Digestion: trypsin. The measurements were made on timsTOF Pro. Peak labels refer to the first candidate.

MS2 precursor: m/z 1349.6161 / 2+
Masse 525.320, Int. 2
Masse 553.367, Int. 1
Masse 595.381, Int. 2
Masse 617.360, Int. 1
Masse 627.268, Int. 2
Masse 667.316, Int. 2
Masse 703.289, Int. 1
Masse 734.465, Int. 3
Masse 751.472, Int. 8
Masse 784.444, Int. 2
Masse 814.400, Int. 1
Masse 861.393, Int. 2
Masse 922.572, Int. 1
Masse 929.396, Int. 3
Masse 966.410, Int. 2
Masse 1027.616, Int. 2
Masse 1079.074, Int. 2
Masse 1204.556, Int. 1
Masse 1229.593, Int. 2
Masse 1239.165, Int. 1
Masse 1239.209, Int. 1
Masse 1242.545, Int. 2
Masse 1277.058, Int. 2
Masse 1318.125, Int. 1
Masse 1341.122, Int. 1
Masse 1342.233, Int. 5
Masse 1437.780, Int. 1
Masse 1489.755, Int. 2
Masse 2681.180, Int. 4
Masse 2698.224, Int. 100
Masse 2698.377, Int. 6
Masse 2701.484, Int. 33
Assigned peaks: b8 at 929.396, b11-CH4SO at 1242.545, prec-NH3^2 at 1341.122, prec at 2698.224
Sequences that fit:
1. TMEDPQNLMM(ox)VAAEQAQFMANLAK (prob. 20%)
2. TMEDPQNLMMVAAEQAQFM(ox)ANLAK (prob. 20%)
3. TMEDPQNLM(ox)MVAAEQAQFMANLAK (prob. 20%)
These differ only in where the modification sits.
Precursor neutral mass: 2697.218 Da